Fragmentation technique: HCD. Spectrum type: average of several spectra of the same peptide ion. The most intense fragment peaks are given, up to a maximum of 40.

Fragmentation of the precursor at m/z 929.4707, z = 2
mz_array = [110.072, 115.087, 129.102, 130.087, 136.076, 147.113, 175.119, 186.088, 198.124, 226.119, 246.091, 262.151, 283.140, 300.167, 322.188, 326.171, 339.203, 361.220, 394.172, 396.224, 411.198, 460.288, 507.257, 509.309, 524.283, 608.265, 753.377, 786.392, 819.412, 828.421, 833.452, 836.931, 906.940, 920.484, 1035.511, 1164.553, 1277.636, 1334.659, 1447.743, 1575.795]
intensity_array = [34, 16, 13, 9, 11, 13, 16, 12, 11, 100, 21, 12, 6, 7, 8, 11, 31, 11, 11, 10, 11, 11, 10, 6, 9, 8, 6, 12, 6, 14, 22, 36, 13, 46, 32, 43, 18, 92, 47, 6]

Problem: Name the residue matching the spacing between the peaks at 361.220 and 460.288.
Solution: The spacing of 99.068 matches valine (V), whose residue mass is 99.068.

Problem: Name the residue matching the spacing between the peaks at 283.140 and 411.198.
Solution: The difference is 128.058, which corresponds to glutamine (Q), residue mass 128.059.

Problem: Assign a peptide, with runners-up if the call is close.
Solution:
  ANPQLGLEDSPFEVVSR, confident

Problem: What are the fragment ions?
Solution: y1 = 175.12 | y2 = 262.15 | y3 = 361.22 | y4 = 460.29 | y7 = 833.45 | y8 = 920.48 | y9 = 1035.51 | y10 = 1164.55 | y11 = 1277.64 | y12 = 1334.66 | y13 = 1447.74 | y14 = 1575.80 | y15²⁺ = 836.93 | b2 = 186.09 | b3 = 283.14 | b4 = 411.20 | b5 = 524.28 | y15-NH3²⁺ = 828.42 | b4-NH3 = 394.17 | b5-NH3 = 507.26 | int. PQ-CO = 198.12 | int. PQ = 226.12 | int. PQL = 339.20 | int. PQLG = 396.22 | int. PQLGL = 509.31

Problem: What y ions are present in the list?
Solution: y1, y2, y3, y4, y7, y8, y9, y10, y11, y12, y13, y14 and y15.

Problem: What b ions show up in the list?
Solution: b2, b3, b4 and b5.

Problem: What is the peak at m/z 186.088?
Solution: The peak at m/z 186.088 comes from b2, that is, the first 2 residues (AN), charge 1+.